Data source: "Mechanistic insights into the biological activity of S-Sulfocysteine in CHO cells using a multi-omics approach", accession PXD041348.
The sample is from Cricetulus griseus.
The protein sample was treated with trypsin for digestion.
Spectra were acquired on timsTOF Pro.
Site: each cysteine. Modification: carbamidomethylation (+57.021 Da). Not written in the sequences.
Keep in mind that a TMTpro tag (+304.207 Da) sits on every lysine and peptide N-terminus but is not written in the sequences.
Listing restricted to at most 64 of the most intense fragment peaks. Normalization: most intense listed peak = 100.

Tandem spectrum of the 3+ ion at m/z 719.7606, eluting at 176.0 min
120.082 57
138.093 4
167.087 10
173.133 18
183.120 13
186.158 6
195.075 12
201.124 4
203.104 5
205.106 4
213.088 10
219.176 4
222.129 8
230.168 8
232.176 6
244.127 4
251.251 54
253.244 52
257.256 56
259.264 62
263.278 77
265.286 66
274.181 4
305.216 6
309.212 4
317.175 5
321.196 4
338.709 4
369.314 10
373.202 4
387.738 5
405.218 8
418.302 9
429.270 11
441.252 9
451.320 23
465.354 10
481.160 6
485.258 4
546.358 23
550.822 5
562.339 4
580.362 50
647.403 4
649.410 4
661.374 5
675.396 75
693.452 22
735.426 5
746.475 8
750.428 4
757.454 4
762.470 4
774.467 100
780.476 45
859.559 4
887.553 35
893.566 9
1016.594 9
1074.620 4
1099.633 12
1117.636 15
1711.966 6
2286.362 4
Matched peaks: 451.320 y(1) +K | 580.362 y(2) +E | 693.452 y(3) +L | 780.476 y(4) +S | 893.566 y(5) +L | 418.302 b(1) +L | 546.358 b(2) +Q | 675.396 b(3) +E | 774.467 b(4) +V | 887.553 b(5) +I | 1016.594 b(6) +E | 1117.636 b(7) +T | 338.709 y(3)-NH3^2 | 762.470 y(4)-H2O | 562.339 y(7)-H2O^2 | 757.454 b(4)-NH3 | 1099.633 b(7)-H2O | 647.403 a(3) | 746.475 a(4) | 859.559 a(5) | 201.124 internal-LS | 120.082 imm F | 305.216 cleaved tag
Call: LQEVIETFLSLEK
Confidence: confident
Modifications: only the fixed ones
Formula: C87[13C]14H167N17[15N]4O29
Monoisotopic mass: 2156.2590 Da
Error: +0.5 ppm
Explained intensity: 47%
Backbone bonds with an ion: 12 of 12
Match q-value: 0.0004
Protein: 26S proteasome non-ATPase regulatory subunit 12 (Psmd12, G3HCS4)
Species: Cricetulus griseus
Stretches of unproven order: none